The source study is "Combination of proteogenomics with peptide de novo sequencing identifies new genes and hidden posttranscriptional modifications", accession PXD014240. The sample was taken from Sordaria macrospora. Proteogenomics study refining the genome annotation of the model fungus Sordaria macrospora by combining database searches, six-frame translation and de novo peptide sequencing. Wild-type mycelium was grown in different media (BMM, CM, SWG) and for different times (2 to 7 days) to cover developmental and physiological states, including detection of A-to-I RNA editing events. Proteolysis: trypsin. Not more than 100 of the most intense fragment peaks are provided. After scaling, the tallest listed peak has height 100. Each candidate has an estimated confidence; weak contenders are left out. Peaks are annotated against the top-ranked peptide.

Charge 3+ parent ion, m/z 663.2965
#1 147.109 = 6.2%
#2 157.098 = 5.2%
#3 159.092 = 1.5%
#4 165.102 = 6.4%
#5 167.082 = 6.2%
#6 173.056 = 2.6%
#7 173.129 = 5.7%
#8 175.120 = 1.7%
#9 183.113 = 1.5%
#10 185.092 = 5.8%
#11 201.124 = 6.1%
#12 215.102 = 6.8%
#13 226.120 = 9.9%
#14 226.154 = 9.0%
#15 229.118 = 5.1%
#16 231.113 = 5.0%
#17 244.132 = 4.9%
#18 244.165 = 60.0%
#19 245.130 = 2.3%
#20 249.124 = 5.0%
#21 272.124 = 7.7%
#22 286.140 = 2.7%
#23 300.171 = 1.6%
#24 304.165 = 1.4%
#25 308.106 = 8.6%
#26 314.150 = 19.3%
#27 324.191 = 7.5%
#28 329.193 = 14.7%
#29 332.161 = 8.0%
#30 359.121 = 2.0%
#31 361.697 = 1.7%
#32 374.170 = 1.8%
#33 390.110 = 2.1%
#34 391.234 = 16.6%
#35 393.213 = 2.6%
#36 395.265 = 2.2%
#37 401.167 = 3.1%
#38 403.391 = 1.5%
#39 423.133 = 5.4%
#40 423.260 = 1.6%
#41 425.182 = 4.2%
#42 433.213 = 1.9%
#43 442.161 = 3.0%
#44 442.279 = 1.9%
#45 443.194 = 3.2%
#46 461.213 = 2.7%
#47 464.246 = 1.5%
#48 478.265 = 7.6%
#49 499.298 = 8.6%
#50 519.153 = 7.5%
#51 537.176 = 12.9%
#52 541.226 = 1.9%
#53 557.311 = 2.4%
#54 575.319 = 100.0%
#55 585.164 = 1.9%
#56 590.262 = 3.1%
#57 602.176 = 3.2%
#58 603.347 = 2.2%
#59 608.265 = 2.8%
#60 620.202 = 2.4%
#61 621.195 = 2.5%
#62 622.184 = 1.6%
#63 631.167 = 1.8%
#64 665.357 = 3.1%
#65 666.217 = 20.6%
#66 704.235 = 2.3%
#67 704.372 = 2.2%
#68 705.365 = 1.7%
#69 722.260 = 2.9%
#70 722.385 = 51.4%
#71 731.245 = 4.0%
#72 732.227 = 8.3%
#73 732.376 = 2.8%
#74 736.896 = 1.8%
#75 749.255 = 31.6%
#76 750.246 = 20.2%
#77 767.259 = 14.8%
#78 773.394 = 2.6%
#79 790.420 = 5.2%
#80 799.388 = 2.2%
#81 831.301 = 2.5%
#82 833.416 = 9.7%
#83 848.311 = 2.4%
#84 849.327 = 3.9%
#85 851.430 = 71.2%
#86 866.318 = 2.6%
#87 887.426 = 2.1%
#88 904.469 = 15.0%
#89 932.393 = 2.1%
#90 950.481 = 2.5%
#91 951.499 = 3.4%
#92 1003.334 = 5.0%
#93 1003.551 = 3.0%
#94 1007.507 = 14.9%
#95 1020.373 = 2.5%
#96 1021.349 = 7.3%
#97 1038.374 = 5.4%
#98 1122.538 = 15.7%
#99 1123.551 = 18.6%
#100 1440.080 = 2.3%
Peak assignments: y2 at 244.165 | y3 at 391.234 | y4 at 478.265 | y5 at 575.319 | y6 at 722.385 | y6^2+ at 361.697 | y7 at 851.430 | y8 at 950.481 | y9 at 1007.507 | y10 at 1122.538 | b2 at 308.106 | b3 at 423.133 | b4 at 537.176 | b5 at 666.217 | b6 at 767.259 | b9 at 1038.374 | y2-H2O at 226.154 | y5-H2O at 557.311 | y6-H2O at 704.372 | y6-NH3 at 705.365 | y7-H2O at 833.416 | b6-H2O at 749.255 | b6-NH3 at 750.246 | b7-H2O at 848.311 | b9-H2O at 1020.373 | b9-NH3 at 1021.349 | GV internal at 157.098 | PS-H2O internal at 167.082 | DG internal at 173.056 | TV-CO internal at 173.129 | TV-H2O internal at 183.113 | PS internal at 185.092 | TV internal at 201.124 | VD internal at 215.102 | VE internal at 229.118 | FP internal at 245.130 | VDG internal at 272.124 | GVE internal at 286.140 | FPS-H2O internal at 314.150 | FPS internal at 332.161 | DNE internal at 359.121 | EFP internal at 374.170 | C(+57.02)DN internal at 390.110 | DGVE internal at 401.167 | C(+57.02)DNE internal at 519.153 | y10 isotope at 1123.551
Interpretation: FC(+57.02)DNETVDGVEFPSFPK
ID confidence: 0.99
Lower-ranked matches: none
Modifications: carbamidomethylation on C2
Formula: C89H126N20O30S
Calculated monoisotopic mass: 1986.8669 Da
Error: +0.4 ppm
Peptide ends: one end was not made by the enzyme
Stretches of unproven order: F1-C2, P16-K17